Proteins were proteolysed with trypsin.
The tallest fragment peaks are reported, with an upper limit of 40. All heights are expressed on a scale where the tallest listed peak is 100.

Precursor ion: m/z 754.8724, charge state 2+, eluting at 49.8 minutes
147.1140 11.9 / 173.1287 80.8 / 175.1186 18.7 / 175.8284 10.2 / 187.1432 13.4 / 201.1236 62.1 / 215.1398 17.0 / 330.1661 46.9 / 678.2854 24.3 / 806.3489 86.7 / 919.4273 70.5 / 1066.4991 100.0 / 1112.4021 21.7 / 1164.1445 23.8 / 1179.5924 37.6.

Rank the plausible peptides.
SLELFLQDLC[Carbamidomethyl]DR
Confidence: confident, 99%

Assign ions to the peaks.
y1 at 175.1186 | y5 at 678.2854 | y6 at 806.3489 | y7 at 919.4273 | y8 at 1066.4991 | y9 at 1179.5924 | b2 at 201.1236 | b3 at 330.1661 | a2 at 173.1287

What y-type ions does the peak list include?
y1, y5, y6, y7, y8 and y9.

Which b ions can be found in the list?
b2 and b3.